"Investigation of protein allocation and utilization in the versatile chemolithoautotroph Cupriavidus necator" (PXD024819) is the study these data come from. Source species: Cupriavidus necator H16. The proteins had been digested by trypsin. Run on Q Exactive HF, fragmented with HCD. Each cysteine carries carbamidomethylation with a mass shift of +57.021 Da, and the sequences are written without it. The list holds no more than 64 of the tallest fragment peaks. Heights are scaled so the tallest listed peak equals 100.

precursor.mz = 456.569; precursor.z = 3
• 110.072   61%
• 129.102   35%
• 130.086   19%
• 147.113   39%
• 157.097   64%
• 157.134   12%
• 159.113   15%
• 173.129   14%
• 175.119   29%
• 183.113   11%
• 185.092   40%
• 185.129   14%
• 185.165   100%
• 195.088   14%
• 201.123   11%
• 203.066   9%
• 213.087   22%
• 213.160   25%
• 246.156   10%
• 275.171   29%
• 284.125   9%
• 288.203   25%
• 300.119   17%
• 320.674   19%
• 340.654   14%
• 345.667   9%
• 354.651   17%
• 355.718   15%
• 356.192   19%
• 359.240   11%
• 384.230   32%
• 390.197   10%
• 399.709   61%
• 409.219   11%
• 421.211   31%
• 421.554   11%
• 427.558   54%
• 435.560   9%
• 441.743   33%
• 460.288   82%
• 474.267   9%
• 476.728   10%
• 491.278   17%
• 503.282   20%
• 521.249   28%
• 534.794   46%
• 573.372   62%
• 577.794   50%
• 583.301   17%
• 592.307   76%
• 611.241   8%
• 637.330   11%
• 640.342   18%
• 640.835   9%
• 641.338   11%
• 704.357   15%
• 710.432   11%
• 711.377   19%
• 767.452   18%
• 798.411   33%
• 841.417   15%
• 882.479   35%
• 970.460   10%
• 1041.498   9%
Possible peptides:
#1 SPDSVN(+0.98)GHITLAR - 0.99
Elemental formula: C57H94N18O21 | Intensity explained: 51% | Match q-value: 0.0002 | Protein match: O-linked N-acetylglucosamine transferase OGT (H16_A0376, Q0KEP5) | Position in protein: 310-322 | Species: Cupriavidus necator | Measured neutral mass: 1366.685 Da
Fragment ions: 110.072 [imm. H]; 157.097 [a2]; 157.134 [internal-LA-CO]; 175.119 [y1]; 185.092 [b2]; 185.129 [internal-LA]; 195.088 [internal-GH]; 203.066 [internal-DS]; 213.087 [internal-PD]; 246.156 [y2]; 300.119 [b3]; 355.718 [y6²⁺]; 359.240 [y3]; 384.230 [y7²⁺]; 409.219 [internal-GHIT]; 427.558 [y12³⁺]; 441.743 [y8²⁺]; 460.288 [y4]; 491.278 [y9²⁺]; 534.794 [y10²⁺]; 573.372 [y5]; 583.301 [y11-H2O²⁺]; 592.307 [y11²⁺]; 640.835 [y12²⁺]; 641.338 [y12²⁺ M+1]; 710.432 [y6]; 767.452 [y7]; 882.479 [y8]